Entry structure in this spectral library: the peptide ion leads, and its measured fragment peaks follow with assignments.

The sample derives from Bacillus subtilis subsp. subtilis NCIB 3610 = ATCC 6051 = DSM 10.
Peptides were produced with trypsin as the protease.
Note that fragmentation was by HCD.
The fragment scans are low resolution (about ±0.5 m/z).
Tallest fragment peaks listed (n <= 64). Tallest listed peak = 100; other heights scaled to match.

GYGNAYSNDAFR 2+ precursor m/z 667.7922
mz[207.32]=6
mz[219.15]=5
mz[221.13]=26 (b2)
mz[226.15]=4
mz[229.11]=5
mz[235.17]=11
mz[243.12]=13
mz[244.20]=12
mz[249.11]=5
mz[255.03]=7
mz[277.14]=8
mz[278.10]=19 (b3)
mz[283.12]=13
mz[286.24]=4
mz[290.06]=6
mz[305.18]=4 (y2-NH3)
mz[311.16]=6
mz[322.25]=9 (y2)
mz[335.14]=5
mz[347.14]=20
mz[349.14]=5
mz[357.16]=5
mz[361.16]=16
mz[373.16]=6
mz[374.15]=5
mz[375.05]=13 (b4-NH3)
mz[376.11]=4
mz[388.07]=5
mz[390.14]=8
mz[391.16]=5
mz[392.16]=6 (b4)
mz[393.22]=38 (y3)
mz[394.04]=6 (y3 isotope)
mz[401.11]=6
mz[417.09]=4
mz[418.14]=18
mz[428.05]=5
mz[446.09]=16 (b5-NH3)
mz[463.11]=12 (b5)
mz[479.10]=4
mz[508.22]=11 (y4)
mz[553.80]=5
mz[581.09]=11
mz[605.16]=5 (y5-NH3)
mz[609.24]=6 (b6-NH3)
mz[622.20]=20 (y5)
mz[623.24]=5 (y5 isotope)
mz[650.29]=9
mz[658.93]=8 (parent-H2O++)
mz[692.21]=6 (y6-NH3)
mz[709.28]=95 (y6)
mz[710.29]=23 (y6 isotope)
mz[855.42]=8 (y7-NH3)
mz[872.27]=100 (y7)
mz[873.37]=31 (y7 isotope)
mz[943.40]=46 (y8)
mz[944.42]=13 (y8 isotope)
mz[1057.40]=11 (y9)
mz[1058.43]=6 (y9 isotope)
mz[1097.31]=14
mz[1098.35]=6
mz[1106.45]=5
mz[1114.44]=30 (y10)
mz[1115.49]=21 (y10 isotope)
Probability correct: 0.99

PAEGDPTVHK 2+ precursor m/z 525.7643
mz[200.96]=4
mz[226.10]=6
mz[237.16]=4
mz[243.05]=5
mz[266.16]=26 (y2-H2O)
mz[267.04]=4
mz[270.14]=6 (a3)
mz[280.09]=4 (b3-H2O)
mz[284.19]=54 (y2)
mz[285.13]=10
mz[288.30]=5
mz[298.19]=28 (b3)
mz[299.27]=4
mz[355.16]=12 (b4)
mz[366.30]=5
mz[373.12]=8
mz[383.18]=11 (y3)
mz[407.18]=4
mz[432.76]=6
mz[435.13]=13
mz[442.07]=8
mz[452.23]=6
mz[453.09]=15
mz[454.19]=4
mz[459.79]=8
mz[461.85]=9
mz[470.12]=53 (b5)
mz[470.95]=13 (b5 isotope)
mz[476.21]=4
mz[477.03]=5
mz[482.29]=7
mz[500.05]=8
mz[508.18]=20
mz[509.06]=11
mz[516.86]=21 (parent-H2O++)
mz[563.22]=15 (y5-H2O)
mz[564.23]=5
mz[581.25]=100 (y5)
mz[582.27]=26 (y5 isotope)
mz[599.21]=4
mz[607.03]=4
mz[668.19]=5 (b7)
mz[670.30]=4
mz[678.23]=4 (y6-H2O)
mz[679.25]=9 (y6-NH3)
mz[696.30]=4 (y6)
mz[736.13]=7
mz[744.24]=6
mz[749.19]=5
mz[753.30]=28 (y7)
mz[754.24]=10 (y7 isotope)
mz[767.27]=12 (b8)
mz[768.43]=4 (b8 isotope)
mz[807.20]=7
mz[808.24]=13
mz[864.32]=14 (y8-H2O)
mz[865.29]=5
mz[882.42]=51 (y8)
mz[883.39]=18 (y8 isotope)
mz[904.29]=5 (b9)
mz[935.36]=4 (y9-H2O)
mz[946.28]=6
mz[953.42]=52 (y9)
mz[954.45]=23 (y9 isotope)
Probability correct: 0.99

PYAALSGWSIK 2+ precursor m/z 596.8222
mz[201.09]=10
mz[207.17]=5
mz[215.18]=6
mz[229.11]=6
mz[233.06]=100 (a2)
mz[233.98]=10
mz[235.12]=5
mz[254.14]=6
mz[261.17]=42 (b2)
mz[262.21]=8
mz[270.09]=6
mz[272.11]=5
mz[278.02]=5
mz[294.19]=5
mz[298.13]=5
mz[312.13]=8
mz[316.11]=6
mz[331.19]=6
mz[332.18]=32 (b3)
mz[341.15]=6
mz[347.24]=14 (y3)
mz[351.07]=5
mz[353.19]=5
mz[355.15]=5
mz[369.16]=8
mz[375.13]=7 (a4)
mz[397.20]=11
mz[400.20]=8
mz[403.18]=16 (b4)
mz[404.11]=6 (b4 isotope)
mz[422.15]=5
mz[425.12]=7
mz[427.02]=6
mz[438.07]=5
mz[444.09]=6
mz[450.17]=12
mz[466.12]=9
mz[467.15]=6
mz[468.23]=5
mz[482.26]=6
mz[484.25]=9
mz[488.14]=6
mz[516.19]=5
mz[533.22]=6 (y4)
mz[551.23]=5
mz[569.19]=8
mz[579.22]=19
mz[580.21]=8
mz[590.52]=14 (y5)
mz[639.20]=7
mz[677.30]=25 (y6)
mz[721.21]=5
mz[722.24]=7
mz[768.54]=15
mz[790.32]=19 (y7)
mz[791.46]=7 (y7 isotope)
mz[861.39]=23 (y8)
mz[862.47]=15 (y8 isotope)
mz[881.35]=8
mz[932.47]=58 (y9)
mz[933.54]=20
mz[994.75]=8
mz[1095.58]=32 (y10)
mz[1096.62]=16 (y10 isotope)
Probability correct: 0.99

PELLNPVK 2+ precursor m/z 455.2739
mz[201.04]=8
mz[209.19]=8
mz[212.15]=10
mz[213.18]=17
mz[215.16]=9
mz[225.16]=8
mz[227.09]=90 (b2)
mz[228.12]=24
mz[231.15]=7
mz[234.11]=10
mz[235.08]=6
mz[237.24]=8
mz[243.12]=9
mz[244.09]=6
mz[246.16]=11 (y2)
mz[254.18]=6
mz[279.11]=6
mz[284.12]=7
mz[294.18]=6
mz[308.20]=6
mz[310.08]=6
mz[311.12]=10
mz[324.14]=12
mz[325.21]=12
mz[326.22]=9
mz[332.61]=7
mz[340.16]=43 (b3)
mz[341.17]=18
mz[342.13]=27
mz[343.20]=74 (y3)
mz[344.15]=14
mz[354.17]=6
mz[356.18]=11
mz[359.91]=6
mz[368.26]=9
mz[375.45]=6
mz[384.22]=10
mz[409.22]=8
mz[410.15]=6
mz[425.16]=9
mz[427.28]=8
mz[437.11]=25
mz[438.10]=14
mz[440.28]=9
mz[446.22]=9 (parent-H2O++)
mz[453.25]=21 (b4)
mz[520.25]=6
mz[522.17]=7
mz[528.21]=7
mz[539.23]=6
mz[550.24]=32 (b5-NH3)
mz[567.25]=91 (b5)
mz[568.27]=12 (b5 isotope)
mz[570.31]=34 (y5)
mz[647.30]=8 (b6-NH3)
mz[664.29]=9 (b6)
mz[683.32]=100 (y6)
mz[684.39]=20 (y6 isotope)
mz[709.31]=10
mz[763.27]=6 (b7)
mz[794.39]=9
mz[812.42]=87 (y7)
mz[813.42]=25 (y7 isotope)
mz[825.47]=6
Probability correct: 0.99

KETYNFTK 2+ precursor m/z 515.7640
mz[201.10]=5
mz[213.19]=16
mz[230.23]=11 (a2 or y2-H2O)
mz[231.13]=7
mz[234.11]=5
mz[237.18]=5
mz[240.14]=23 (b2-H2O)
mz[241.12]=17
mz[248.17]=33 (y2)
mz[249.09]=5
mz[258.12]=12 (b2)
mz[272.20]=9
mz[278.16]=8
mz[288.11]=5
mz[330.09]=5
mz[333.16]=5
mz[341.19]=7 (b3-H2O)
mz[342.16]=9 (b3-NH3)
mz[359.17]=6 (b3)
mz[363.07]=5
mz[369.19]=6
mz[379.19]=11
mz[395.21]=18 (y3)
mz[425.13]=6
mz[435.18]=5
mz[445.17]=5
mz[464.07]=5
mz[472.09]=14
mz[480.22]=6
mz[481.18]=7
mz[484.62]=7
mz[485.87]=6
mz[489.15]=6
mz[489.89]=9
mz[490.84]=14
mz[492.17]=9 (y4-NH3)
mz[493.27]=7
mz[497.40]=6
mz[498.30]=40
mz[499.18]=23
mz[507.28]=100
mz[509.17]=21 (y4)
mz[526.16]=8
mz[609.13]=5
mz[619.15]=17 (b5-NH3)
mz[620.06]=6 (b5-NH3 isotope)
mz[636.17]=9 (b5)
mz[637.21]=6
mz[655.16]=6 (y5-NH3)
mz[672.18]=19 (y5)
mz[738.23]=6
mz[755.37]=6
mz[756.28]=6
mz[766.21]=8 (b6-NH3)
mz[773.24]=65 (y6)
mz[774.24]=24 (y6 isotope)
mz[783.24]=11 (b6)
mz[866.27]=5 (b7-H2O)
mz[867.16]=5
mz[884.35]=21 (b7)
mz[885.44]=11 (b7 isotope)
mz[902.46]=84 (y7)
mz[903.57]=22 (y7 isotope)
mz[912.28]=5
Probability correct: 0.99